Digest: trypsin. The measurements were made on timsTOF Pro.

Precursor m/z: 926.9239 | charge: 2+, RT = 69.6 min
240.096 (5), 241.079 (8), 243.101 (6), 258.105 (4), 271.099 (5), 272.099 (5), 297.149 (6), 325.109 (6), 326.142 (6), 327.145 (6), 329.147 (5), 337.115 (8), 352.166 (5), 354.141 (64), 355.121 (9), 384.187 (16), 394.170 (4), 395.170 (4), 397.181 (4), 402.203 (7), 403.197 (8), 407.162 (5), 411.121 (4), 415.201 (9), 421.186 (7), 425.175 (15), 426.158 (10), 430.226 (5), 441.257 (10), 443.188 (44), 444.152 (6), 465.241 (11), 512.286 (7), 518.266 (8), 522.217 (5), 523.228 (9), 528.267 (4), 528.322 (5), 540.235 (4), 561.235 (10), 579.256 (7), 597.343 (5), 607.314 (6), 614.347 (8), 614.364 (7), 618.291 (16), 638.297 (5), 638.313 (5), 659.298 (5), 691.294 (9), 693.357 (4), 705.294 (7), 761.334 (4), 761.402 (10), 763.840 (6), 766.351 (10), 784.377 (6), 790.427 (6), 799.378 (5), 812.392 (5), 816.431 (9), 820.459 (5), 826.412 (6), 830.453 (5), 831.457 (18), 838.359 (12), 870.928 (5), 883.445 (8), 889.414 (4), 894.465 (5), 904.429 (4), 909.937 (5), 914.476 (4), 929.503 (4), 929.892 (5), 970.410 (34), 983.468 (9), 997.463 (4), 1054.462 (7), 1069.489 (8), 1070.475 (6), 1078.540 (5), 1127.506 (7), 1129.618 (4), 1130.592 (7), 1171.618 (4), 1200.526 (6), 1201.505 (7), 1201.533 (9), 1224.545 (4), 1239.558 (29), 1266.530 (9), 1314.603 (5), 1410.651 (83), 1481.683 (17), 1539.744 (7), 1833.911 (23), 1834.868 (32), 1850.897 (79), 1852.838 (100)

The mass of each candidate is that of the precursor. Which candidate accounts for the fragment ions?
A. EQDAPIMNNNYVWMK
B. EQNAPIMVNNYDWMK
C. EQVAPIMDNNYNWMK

Choice B (EQNAPIMVNNYDWMK). The number of matched b and y ions is 1 for A, 12 for B and 1 for C.

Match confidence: 0.99
Peak labels: 579.256 y4, 970.410 y7, 1069.489 y8, 1200.526 y9, 1410.651 y11, 1481.683 y12, 258.105 b2, 443.188 b4, 540.235 b5, 784.377 b7, 883.445 b8, 997.463 b9, 838.359 y6-H2O, 240.096 b2-H2O, 241.079 b2-NH3, 354.141 b3-H2O, 355.121 b3-NH3, 425.175 b4-H2O, 426.158 b4-NH3, 766.351 b7-H2O, 1852.838 p